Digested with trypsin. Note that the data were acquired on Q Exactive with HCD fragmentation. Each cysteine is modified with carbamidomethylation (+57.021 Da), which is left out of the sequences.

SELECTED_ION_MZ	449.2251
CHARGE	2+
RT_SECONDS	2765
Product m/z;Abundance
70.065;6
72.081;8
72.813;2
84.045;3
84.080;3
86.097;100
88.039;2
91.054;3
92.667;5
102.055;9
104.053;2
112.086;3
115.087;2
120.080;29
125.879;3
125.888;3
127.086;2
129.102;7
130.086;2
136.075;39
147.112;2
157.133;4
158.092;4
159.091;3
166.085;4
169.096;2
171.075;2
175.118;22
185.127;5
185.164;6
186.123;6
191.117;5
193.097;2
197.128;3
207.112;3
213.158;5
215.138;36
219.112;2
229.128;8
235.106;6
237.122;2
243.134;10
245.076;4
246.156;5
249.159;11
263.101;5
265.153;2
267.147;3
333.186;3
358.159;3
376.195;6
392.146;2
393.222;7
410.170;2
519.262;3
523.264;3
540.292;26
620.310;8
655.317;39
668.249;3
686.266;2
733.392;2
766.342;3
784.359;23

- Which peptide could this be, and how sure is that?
    LEDFFAR | 0.99

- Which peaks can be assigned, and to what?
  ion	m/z
immonium E-H2O	84.045
immonium L/I	86.097
immonium D	88.039
immonium E	102.055
immonium R-NH3	112.086
immonium F	120.080
y1-NH3+	158.092
y1+	175.118
FA-CO internal	191.117
a2+	215.138
FA internal	219.112
y2-NH3+	229.128
DF-CO internal	235.106
b2+	243.134
ED internal	245.076
y2+	246.156
DF internal	263.101
b3+	358.159
y3-NH3+	376.195
EDF internal	392.146
y3+	393.222
DFF internal	410.170
y4-NH3+	523.264
y4+	540.292
y5+	655.317
y6-H2O+	766.342
y6+	784.359